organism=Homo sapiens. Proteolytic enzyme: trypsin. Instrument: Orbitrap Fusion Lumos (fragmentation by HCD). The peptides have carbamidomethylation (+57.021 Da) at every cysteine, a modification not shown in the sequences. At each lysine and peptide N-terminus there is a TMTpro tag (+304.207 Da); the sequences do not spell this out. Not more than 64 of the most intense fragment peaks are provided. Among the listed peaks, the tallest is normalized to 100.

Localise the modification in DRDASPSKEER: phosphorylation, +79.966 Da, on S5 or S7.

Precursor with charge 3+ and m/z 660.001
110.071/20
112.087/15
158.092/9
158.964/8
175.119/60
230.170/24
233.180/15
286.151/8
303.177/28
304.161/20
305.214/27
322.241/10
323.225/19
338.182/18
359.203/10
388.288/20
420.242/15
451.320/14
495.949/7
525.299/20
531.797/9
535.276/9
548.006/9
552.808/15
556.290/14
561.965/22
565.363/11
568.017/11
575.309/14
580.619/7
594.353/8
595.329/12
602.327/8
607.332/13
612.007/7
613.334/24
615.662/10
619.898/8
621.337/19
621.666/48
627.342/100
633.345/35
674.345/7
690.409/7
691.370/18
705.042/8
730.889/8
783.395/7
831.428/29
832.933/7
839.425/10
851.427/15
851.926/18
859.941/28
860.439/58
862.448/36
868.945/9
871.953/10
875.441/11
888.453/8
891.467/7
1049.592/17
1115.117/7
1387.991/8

The site turns out to be S5: DRDAS[Phospho]PSKEER. Putting the modification on S5 matches y6²⁺ at 525.299 and y6 at 1049.592; putting it on S7 does not.

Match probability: 0.99
Matched peaks:
627.342,precursor-H3PO4³⁺
175.119,y1
831.428,b5-H3PO4
305.214,tag ion
525.299,y6²⁺
304.161,y2
691.370,b3
1049.592,y6
112.087,R-NH3 immonium
420.242,b1
595.329,y8-H3PO4²⁺
158.092,y1-NH3
286.151,y2-H2O
730.889,y10-H3PO4²⁺
674.345,b3-NH3